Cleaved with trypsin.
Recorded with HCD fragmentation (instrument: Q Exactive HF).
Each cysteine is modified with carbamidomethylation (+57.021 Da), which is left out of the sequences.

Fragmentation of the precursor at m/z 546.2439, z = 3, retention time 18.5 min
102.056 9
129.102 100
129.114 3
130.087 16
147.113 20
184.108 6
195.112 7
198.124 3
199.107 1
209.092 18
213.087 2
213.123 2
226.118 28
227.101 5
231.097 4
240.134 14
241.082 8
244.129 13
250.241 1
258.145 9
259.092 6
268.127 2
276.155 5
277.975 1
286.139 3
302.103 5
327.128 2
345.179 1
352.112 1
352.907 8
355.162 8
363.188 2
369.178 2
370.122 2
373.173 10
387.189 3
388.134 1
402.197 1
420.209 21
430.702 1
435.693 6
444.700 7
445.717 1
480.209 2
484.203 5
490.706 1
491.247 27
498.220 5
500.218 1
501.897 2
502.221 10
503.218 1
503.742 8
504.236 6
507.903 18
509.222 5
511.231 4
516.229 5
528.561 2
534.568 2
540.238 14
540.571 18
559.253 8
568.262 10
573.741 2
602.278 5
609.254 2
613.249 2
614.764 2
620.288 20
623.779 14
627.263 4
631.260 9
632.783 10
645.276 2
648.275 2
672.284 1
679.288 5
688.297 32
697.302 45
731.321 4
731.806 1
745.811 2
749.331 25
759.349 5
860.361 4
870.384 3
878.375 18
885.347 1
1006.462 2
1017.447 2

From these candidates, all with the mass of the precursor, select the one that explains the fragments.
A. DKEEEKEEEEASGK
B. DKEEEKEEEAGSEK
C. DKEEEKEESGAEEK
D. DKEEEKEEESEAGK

DKEEEKEEEAGSEK, labeled B. Matched ions (b and y): 20 for A, 23 for B, 19 for C and 20 for D.

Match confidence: 99%
Annotation:
- E immonium, 102.056
- y1-H2O, 129.102
- y1-NH3, 130.087
- y1, 147.113
- b2-H2O, 226.118
- b2-NH3, 227.101
- internal EE-CO, 231.097
- internal EE-H2O, 241.082
- b2, 244.129
- y2-H2O, 258.145
- internal EE, 259.092
- y2, 276.155
- a3, 345.179
- b3-H2O, 355.162
- y3, 363.188
- internal KEE-H2O, 369.178
- internal EEE-H2O, 370.122
- b3, 373.173
- internal KEE, 387.189
- internal EEE, 388.134
- y4-H2O, 402.197
- y4, 420.209
- b7-H2O^2+, 435.693
- b7^2+, 444.700
- b4-H2O, 484.203
- y5, 491.247
- b8-H2O^2+, 500.218
- b4, 502.221
- y9^2+, 503.742
- y13^3+, 507.903
- b8^2+, 509.222
- internal KEEE, 516.229
- parent-H2O^3+, 540.238
- parent-NH3^3+, 540.571
- y10-H2O^2+, 559.253
- y10^2+, 568.262
- b9^2+, 573.741
- y6-H2O, 602.278
- b5-H2O, 613.249
- y6, 620.288
- y11-H2O^2+, 623.779
- b5, 631.260
- y11^2+, 632.783
- b12-H2O^2+, 672.284
- y12-H2O^2+, 688.297
- y12^2+, 697.302
- y7-H2O, 731.321
- b13^2+, 745.811
- y7, 749.331
- b6, 759.349
- y8-H2O, 860.361
- b7-H2O, 870.384
- y8, 878.375
- y9, 1006.462
- b8, 1017.447